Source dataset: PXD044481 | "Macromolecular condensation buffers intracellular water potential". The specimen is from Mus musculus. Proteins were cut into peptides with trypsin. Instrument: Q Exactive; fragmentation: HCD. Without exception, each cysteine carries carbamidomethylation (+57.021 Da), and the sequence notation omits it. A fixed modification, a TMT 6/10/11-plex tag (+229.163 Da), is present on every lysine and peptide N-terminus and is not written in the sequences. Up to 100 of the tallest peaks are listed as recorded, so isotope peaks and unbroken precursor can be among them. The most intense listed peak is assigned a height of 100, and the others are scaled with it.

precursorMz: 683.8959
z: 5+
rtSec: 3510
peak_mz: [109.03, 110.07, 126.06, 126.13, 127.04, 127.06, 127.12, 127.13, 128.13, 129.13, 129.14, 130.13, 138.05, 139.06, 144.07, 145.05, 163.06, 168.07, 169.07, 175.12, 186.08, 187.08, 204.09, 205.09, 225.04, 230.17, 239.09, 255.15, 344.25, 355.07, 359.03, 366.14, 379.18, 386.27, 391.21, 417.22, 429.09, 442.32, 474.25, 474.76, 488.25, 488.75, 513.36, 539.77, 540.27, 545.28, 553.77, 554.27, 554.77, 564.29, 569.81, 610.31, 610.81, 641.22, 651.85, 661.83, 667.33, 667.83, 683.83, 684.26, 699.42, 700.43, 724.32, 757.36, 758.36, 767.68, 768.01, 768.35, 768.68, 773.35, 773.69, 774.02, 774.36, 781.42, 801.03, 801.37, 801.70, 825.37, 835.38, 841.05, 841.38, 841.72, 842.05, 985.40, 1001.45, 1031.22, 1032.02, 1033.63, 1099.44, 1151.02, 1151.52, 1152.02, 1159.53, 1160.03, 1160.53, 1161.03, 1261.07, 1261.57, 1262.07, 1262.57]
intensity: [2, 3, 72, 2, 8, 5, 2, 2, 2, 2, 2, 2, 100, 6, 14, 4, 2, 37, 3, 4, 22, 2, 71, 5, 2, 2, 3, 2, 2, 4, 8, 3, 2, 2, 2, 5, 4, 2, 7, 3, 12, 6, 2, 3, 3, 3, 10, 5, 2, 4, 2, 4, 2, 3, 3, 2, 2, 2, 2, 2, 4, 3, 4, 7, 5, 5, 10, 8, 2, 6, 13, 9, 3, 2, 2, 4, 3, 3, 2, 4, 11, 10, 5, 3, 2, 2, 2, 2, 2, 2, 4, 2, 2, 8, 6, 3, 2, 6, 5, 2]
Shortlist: {"RHEEGHMLN[+1095.3966]CTCFGQGR as its M+2 isotope": "strong"}
Modifications: an N-glycan of composition HexNAc3Hex3 on N9
Explained intensity: 67%
Bonds covered: 11 of 16
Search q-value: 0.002
From protein: Fibronectin (Fn1, P11276)
Protein's organism: Mus musculus
Assigned peaks:
110.07	imm H
126.13	reporter
127.12	reporter
127.13	reporter
128.13	reporter
129.13	reporter
129.14	reporter
130.13	reporter
138.05	HexNAc fragment
139.06	HexNAc fragment isotope
144.07	HexNAc fragment
168.07	HexNAc-2H2O
169.07	HexNAc-2H2O isotope
175.12	y1
186.08	HexNAc-H2O
187.08	HexNAc-H2O isotope
204.09	HexNAc
205.09	HexNAc isotope
230.17	cleaved tag
366.14	HexHexNAc
386.27	b1
391.21	b4^2
417.22	y4
488.25	b6^2
488.75	b6^2 isotope
553.77	b7^2
554.27	b7^2 isotope
554.77	b7^2 2nd isotope
564.29	y5
610.31	b8^2
610.81	b8^2 isotope
667.33	b9^2
667.83	b9^2 isotope
724.32	y6
773.35	Y0^3
773.69	Y0^3 isotope
774.02	Y0^3 2nd isotope
774.36	Y0^3 3rd isotope
781.42	b4
825.37	y7
841.05	Y1^3
841.38	Y1^3 isotope
841.72	Y1^3 2nd isotope
842.05	Y1^3 3rd isotope
985.40	y8
1099.44	y9
1159.53	Y0^2
1160.03	Y0^2 isotope
1160.53	Y0^2 2nd isotope
1161.03	Y0^2 3rd isotope
1261.07	Y1^2
1261.57	Y1^2 isotope
1262.07	Y1^2 2nd isotope
1262.57	Y1^2 3rd isotope